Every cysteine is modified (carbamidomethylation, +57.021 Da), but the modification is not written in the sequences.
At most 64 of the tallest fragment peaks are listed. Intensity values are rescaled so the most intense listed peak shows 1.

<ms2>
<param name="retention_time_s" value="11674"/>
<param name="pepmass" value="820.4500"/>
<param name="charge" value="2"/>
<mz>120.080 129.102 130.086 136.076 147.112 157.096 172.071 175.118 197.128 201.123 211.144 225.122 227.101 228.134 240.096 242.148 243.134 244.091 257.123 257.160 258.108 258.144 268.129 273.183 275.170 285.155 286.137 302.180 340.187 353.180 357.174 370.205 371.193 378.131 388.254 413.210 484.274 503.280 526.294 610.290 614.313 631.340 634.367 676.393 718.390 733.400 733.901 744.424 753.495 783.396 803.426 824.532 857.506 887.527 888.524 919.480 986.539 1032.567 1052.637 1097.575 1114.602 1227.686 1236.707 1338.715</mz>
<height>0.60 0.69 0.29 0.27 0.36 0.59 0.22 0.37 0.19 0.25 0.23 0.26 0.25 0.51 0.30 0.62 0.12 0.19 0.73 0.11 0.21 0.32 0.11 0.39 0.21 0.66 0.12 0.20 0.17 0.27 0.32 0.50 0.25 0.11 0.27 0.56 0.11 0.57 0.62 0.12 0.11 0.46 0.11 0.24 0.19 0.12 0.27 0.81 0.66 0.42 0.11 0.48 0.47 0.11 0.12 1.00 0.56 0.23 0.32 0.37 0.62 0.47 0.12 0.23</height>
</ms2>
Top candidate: [Carbamyl]-IQQLQEILQDLQK
Match probability: 0.99
PTMs: carbamylation on the N-terminus; Calculated monoisotopic mass: 1638.8941 Da; Intensity explained: 65%; Bonds covered: 12 of 12; Protein match: Ankycorbin (RAI14, Q9P0K7); Position in protein: 431-443; Protein's organism: Homo sapiens; Precursor neutral mass: 1638.885 Da
Identified fragments:
744.424: y6+
257.123: internal QQ
129.102: a1+
285.155: b2+
242.148: internal QL
526.294: b4+
1114.602: y9+
157.096: b1+
503.280: y4+
413.210: b3+
986.539: y8+
370.205: internal QQL
857.506: y7+
1227.686: y10+
631.340: y5+
783.396: b6+
1097.575: y9-NH3+
147.112: y1+
258.144: y2-NH3+
357.174: internal LQD
240.096: internal QE-H2O
130.086: y1-NH3+
388.254: y3+
353.180: internal LQE-H2O
733.901: y12-NH3++
225.122: internal EI-H2O
371.193: internal LQE
1338.715: y11-NH3+
258.108: internal QE
275.170: y2+
244.091: internal QD
243.134: internal EI
733.400: y12-H2O++
257.160: a2+
268.129: b2-NH3+
484.274: internal LQEI
614.313: y5-NH3+

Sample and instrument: The sample derives from Homo sapiens. Sample conditions: run type: fraction series; strain: HEK293; material: cells; dose: 1 mg peptide; fraction: 01. Digestion protease: trypsin. The data were collected using HCD fragmentation.